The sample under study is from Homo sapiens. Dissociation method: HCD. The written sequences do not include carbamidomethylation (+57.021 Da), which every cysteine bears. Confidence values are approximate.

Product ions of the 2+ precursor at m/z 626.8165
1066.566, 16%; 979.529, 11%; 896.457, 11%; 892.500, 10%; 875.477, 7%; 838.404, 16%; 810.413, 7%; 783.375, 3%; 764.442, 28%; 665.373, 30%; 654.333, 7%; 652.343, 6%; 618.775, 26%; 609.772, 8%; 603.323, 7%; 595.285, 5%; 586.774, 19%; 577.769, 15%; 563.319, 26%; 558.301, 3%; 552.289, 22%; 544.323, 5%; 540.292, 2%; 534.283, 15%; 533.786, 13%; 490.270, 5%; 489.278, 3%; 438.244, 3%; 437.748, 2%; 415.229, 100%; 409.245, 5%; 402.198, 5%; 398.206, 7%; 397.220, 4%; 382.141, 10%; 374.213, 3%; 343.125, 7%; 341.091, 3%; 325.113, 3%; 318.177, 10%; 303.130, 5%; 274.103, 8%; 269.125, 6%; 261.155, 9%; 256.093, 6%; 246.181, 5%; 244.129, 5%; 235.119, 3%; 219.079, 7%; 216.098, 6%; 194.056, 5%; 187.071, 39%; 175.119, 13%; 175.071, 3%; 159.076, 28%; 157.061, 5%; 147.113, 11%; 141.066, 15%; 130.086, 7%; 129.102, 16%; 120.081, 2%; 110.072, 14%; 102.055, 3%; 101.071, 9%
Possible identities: {"GESSQVLHPGNK": "99%"}
Modified residues: none; Calculated mass: 1251.6208 Da; Precursor mass error: -1.8 ppm; Intensity explained: 70%; Bond coverage: 10 of 11; Neutral mass: 1251.618 Da; Order not shown by the fragments: G1-E2
Peak labels:
ion	m/z
imm. Q	101.071
imm. E	102.055
imm. H	110.072
y1-H2O	129.102
y1-NH3	130.086
y1	147.113
int(SS-H2O)	157.061
a2	159.076
int(SS)	175.071
b2	187.071
int(SQ)	216.098
int(HP)	235.119
y2-NH3	244.129
b3-H2O	256.093
y2	261.155
int(PGN)	269.125
b3	274.103
int(SSQ)	303.130
y3	318.177
b4-H2O	343.125
y7-NH3²⁺	374.213
y4-H2O	397.220
y4-NH3	398.206
int(SSQV)	402.198
y4	415.229
y8-NH3²⁺	438.244
y9²⁺	490.270
y10²⁺	533.786
y10²⁺ M+1	534.283
y5	552.289
y6	665.373
y7	764.442
a8	810.413
b8	838.404
y8-NH3	875.477
y8	892.500
y9	979.529
y10	1066.566